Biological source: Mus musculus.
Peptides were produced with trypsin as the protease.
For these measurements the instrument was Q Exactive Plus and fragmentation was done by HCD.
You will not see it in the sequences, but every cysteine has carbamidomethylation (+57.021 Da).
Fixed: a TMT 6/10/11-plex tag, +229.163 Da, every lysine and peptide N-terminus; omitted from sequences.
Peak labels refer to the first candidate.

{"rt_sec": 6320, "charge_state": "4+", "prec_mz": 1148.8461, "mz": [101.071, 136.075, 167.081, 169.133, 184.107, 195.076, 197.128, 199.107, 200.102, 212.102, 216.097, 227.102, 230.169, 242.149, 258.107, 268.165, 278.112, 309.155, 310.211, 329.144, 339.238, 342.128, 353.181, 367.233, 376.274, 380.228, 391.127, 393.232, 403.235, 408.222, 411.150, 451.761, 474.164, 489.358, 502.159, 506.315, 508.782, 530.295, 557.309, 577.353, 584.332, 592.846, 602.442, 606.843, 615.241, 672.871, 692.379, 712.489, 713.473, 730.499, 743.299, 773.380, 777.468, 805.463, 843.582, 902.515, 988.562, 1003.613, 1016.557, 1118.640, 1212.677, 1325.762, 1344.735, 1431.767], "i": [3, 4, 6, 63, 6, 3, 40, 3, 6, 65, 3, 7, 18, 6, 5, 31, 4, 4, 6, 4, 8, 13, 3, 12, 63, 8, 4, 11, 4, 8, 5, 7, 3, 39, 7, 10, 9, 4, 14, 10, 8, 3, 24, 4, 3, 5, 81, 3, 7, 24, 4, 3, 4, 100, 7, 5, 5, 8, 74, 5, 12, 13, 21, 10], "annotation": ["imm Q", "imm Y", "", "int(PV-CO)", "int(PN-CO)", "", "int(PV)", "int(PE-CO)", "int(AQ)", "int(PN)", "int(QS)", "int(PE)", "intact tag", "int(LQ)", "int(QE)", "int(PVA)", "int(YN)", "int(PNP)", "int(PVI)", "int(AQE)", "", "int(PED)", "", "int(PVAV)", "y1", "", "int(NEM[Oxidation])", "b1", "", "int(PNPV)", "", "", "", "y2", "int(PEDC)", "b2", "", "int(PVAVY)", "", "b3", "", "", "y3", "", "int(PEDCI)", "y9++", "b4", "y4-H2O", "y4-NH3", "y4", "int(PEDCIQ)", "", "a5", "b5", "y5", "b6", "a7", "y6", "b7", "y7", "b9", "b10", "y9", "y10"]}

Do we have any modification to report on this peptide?
Reportable modification: yes; oxidation on M18 and oxidation on M19.

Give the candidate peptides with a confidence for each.
#1 YLADLPNPVIPVAVYNEM[Oxidation]M[Oxidation]SLAQELQSPEDCIQLLK, firm, 99%

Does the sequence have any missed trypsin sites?
There are none.

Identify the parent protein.
Phosphatidylinositol 3-kinase regulatory subunit alpha (Pik3r1, P26450), residues 189 to 224.

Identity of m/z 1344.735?
The peak at m/z 1344.735 is the ion y9, which here means the last 9 residues (PEDCIQLLK), charge 1+.